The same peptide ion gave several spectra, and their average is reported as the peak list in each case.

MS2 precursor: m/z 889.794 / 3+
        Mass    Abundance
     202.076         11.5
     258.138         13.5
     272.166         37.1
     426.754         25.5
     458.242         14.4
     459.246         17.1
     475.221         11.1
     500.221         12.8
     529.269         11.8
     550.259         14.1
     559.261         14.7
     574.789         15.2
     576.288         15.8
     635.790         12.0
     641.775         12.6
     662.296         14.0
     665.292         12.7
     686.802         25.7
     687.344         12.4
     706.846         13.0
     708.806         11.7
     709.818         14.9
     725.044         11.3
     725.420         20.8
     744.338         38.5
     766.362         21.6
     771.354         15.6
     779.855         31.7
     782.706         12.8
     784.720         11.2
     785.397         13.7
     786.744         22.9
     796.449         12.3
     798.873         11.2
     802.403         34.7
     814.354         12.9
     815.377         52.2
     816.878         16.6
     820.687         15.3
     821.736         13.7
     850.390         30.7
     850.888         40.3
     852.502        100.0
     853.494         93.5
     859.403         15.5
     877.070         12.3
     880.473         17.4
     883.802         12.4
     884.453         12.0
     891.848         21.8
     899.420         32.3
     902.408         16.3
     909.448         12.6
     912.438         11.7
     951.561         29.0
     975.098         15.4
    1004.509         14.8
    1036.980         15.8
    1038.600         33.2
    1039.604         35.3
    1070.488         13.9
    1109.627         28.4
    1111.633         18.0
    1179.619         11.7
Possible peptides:
1. FLSHSGWNSVTEAAAASVPLLAWPR (prob. 90%)
Modifications: none
Molecular formula: C123H183N33O34
Explained intensity: 52%
Matched peaks: 852.502 [y7]; 853.494 [y7 isotope]; 815.377 [b7]; 850.888 [b17-NH3²⁺ isotope]; 744.338 [b14²⁺]; 272.166 [y2]; 1039.604 [y9 isotope]; 1038.600 [y9]; 899.420 [b18-H2O²⁺]; 779.855 [b15²⁺]; 850.390 [b17-NH3²⁺]; 951.561 [y8]; 1109.627 [y10]; 426.754 [y7²⁺]; 771.354 [b15-NH3²⁺]; 1004.509 [b20-H2O²⁺]; 458.242 [y3]; 258.138 [internal ASV]; 500.221 [b9-NH3²⁺]; 529.269 [y4]; 708.806 [b13²⁺]

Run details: The sample material stems from Zea mays. The data were collected using CID fragmentation.